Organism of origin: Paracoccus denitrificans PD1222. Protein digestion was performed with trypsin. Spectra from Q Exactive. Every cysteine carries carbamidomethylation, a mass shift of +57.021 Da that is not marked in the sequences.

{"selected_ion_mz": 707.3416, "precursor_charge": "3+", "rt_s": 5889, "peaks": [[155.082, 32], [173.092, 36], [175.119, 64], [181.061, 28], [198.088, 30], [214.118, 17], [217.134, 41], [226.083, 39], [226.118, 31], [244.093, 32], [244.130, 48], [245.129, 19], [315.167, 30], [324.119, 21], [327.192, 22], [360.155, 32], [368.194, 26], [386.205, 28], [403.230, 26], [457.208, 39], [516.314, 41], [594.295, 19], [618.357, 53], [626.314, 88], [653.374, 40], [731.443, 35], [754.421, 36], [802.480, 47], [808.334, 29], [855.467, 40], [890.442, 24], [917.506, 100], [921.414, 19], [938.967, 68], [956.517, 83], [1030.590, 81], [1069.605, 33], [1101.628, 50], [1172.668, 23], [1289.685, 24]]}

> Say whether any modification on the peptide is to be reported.
No reportable modification.

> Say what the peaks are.
175.119 is y1; 226.083 is b2-18; 244.093 is b2; 324.119 is b3-17; 327.192 is y5^2; 360.155 is int(PFD); 386.205 is y3-17; 403.230 is y3; 457.208 is int(DPPF); 516.314 is y4; 626.314 is y16^3; 653.374 is y5; 754.421 is y6; 855.467 is y7; 890.442 is y15^2; 938.967 is y16^2; 956.517 is y8; 1069.605 is y9; 1289.685 is y11

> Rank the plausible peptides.
1. QDPPFDMGYITTTHLLDR, probability 99%